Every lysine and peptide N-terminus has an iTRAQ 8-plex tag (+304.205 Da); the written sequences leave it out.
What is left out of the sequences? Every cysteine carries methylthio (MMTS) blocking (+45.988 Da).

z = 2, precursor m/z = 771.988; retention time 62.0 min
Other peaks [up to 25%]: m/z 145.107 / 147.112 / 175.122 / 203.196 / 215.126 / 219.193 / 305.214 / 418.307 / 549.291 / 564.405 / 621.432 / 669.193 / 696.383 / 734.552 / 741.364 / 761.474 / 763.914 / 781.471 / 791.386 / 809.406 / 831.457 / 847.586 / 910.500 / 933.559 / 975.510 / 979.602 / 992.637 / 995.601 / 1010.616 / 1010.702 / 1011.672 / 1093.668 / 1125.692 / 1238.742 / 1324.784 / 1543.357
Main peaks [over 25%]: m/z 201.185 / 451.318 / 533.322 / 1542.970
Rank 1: LDYILGLK (prob. 99%)
Chemical formula: C59[13C]14H123N15[15N]2O18
Monoisotopic mass: 1541.9642 Da
Share of listed intensity explained: 48%
Backbone bonds with an ion: 6 of 7
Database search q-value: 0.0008
Observed mass: 1541.961 Da
Residues the ladder does not order: none
Fragment ions: tag ion at 305.214 | y1 at 451.318 | b2 at 533.322 | y2 at 564.405 | y3 at 621.432 | b3 at 696.383 | y5 at 847.586 | y7 at 1125.692 | parent at 1542.970

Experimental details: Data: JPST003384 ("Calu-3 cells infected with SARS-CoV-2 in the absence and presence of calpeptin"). Species sampled: Homo sapiens. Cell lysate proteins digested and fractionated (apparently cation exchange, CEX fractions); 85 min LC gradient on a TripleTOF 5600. Conditions of this sample: strain: Calu-3; material: cells. Peptides were generated by digestion with trypsin. Instrument: TripleTOF 5600.